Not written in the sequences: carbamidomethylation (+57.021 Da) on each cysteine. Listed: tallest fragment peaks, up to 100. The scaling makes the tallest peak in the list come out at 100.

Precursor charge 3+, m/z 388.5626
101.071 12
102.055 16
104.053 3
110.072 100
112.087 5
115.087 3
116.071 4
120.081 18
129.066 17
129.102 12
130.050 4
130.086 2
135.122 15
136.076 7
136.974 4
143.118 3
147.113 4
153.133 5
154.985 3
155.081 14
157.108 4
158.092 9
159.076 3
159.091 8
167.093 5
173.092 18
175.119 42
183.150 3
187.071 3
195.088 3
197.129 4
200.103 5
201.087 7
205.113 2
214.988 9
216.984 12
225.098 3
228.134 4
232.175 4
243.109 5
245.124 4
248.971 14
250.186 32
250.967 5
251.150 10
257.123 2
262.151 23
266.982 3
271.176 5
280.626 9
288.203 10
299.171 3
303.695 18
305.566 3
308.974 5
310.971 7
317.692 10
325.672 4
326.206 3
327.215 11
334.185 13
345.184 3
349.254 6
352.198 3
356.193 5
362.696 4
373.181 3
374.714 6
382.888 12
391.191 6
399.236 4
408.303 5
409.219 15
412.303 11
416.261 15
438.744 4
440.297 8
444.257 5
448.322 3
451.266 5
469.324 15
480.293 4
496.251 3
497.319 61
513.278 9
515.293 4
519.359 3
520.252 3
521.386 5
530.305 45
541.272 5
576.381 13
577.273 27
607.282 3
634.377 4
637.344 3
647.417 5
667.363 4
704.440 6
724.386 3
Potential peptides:
1. RLGLGHNQIR, probability 0.99
Molecular formula: C49H86N20O13
Theoretical neutral mass: 1162.6683 Da
Error: -2.0 ppm
Matched intensity: 48%
Protein match: Biglycan (Bgn, P28653)
Protein positions: 258-267
Neutral mass: 1162.666 Da
Termini: one end was not made by the enzyme
Ions assigned: 101.071 Imm-Q, 110.072 Imm-H, 112.087 Imm-R-NH3, 157.108 y1-H2O, 158.092 y1-NH3, 167.093 int. GH-CO, 175.119 y1, 195.088 int. GH, 228.134 int. GLG, 243.109 int. NQ, 271.176 y2-NH3, 288.203 y2, 317.692 b6^2, 325.672 y5-NH3^2, 327.215 b3, 334.185 y5^2, 356.193 int. NQI, 362.696 y6^2, 374.714 b7^2, 382.888 prec-NH3^3, 399.236 y3-NH3, 412.303 a4, 416.261 y3, 438.744 b8^2, 440.297 b4, 469.324 a5, 480.293 b5-NH3, 497.319 b5, 513.278 y4-NH3, 530.305 y4, 634.377 b6, 667.363 y5, 724.386 y6

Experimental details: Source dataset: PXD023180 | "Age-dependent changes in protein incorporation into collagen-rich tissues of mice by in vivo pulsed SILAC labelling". The sample originates from Mus musculus. Sample conditions: treatment: pulsed SILAC heavy lysine diet. For digestion, trypsin was used. Note that fragmentation was by HCD.